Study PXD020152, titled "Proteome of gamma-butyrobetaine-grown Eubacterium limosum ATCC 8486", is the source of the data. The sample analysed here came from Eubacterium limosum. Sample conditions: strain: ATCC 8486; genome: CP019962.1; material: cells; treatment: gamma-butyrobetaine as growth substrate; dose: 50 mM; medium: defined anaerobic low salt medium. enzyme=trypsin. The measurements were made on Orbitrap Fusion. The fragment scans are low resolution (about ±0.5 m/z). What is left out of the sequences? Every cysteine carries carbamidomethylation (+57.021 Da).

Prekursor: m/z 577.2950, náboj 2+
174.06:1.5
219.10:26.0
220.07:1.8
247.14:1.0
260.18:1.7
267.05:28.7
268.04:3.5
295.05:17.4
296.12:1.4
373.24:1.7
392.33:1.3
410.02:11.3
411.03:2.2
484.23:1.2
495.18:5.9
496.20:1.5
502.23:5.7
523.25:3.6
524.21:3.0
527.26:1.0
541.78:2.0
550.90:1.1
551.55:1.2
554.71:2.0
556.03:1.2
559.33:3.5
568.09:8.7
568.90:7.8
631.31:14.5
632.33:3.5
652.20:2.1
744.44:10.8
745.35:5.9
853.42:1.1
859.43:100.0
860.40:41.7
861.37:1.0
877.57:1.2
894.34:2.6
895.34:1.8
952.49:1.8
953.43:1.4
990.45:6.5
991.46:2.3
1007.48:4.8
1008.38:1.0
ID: YMDLEELLK [0.99]
Mods: none; Formula: C52H84N10O17S; Error: +1.5 ppm; Explained intensity: 81%; Cleavages seen: 8 of 8
Annotation: y2 at 260.18 | y3 at 373.24 | y4 at 502.23 | y5 at 631.31 | y6 at 744.44 | y7 at 859.43 | y8 at 990.45 | b2 at 295.05 | b3 at 410.02 | b4 at 523.25 | b5 at 652.20 | b7 at 894.34 | b8 at 1007.48 | a2 at 267.05 | a4 at 495.18 | p-H2O^2 at 568.09 | b3+i at 411.03 | y5+i at 632.33 | y6+i at 745.35 | y7+i at 860.40 | b7+i at 895.34 | y8+i at 991.46 | b8+i at 1008.38